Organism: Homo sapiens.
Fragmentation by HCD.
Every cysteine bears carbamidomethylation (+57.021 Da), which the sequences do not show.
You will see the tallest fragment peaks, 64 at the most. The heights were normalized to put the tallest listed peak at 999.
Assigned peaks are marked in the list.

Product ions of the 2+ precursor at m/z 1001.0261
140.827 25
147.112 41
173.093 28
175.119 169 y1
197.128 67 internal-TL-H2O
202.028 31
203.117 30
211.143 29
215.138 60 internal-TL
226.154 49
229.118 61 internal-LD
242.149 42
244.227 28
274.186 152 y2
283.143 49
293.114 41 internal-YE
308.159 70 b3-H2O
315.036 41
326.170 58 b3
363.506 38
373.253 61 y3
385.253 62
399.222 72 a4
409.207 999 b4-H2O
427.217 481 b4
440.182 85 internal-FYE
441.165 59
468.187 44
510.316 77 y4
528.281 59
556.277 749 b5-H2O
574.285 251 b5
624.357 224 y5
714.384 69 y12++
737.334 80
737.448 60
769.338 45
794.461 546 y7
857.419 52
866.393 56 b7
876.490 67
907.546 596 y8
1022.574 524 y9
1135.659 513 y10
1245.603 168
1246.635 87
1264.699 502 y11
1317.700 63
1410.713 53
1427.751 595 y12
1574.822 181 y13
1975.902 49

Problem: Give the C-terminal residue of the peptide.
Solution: R = arginine.

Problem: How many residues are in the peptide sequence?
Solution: Number of residues: 17.

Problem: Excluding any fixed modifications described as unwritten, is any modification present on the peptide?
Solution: Yes. What should be reported: cyclisation to pyroglutamate on the N-terminus.

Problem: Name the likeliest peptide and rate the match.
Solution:
* [Gln->pyro-Glu]-QTLTFYELDLGLNHVVR	confident

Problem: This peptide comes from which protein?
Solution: Splicing factor 3B subunit 3 (SF3B3, Q15393), residues 206 to 222.

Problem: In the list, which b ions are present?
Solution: b3, b4, b5 and b7.

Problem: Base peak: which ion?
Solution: The signal at m/z 409.207 is annotated b4-H2O: the first 4 residues (QTLT), charge 1+ after loss of water.

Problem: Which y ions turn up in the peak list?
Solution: y1, y2, y3, y4, y5, y7, y8, y9, y10, y11, y12 and y13.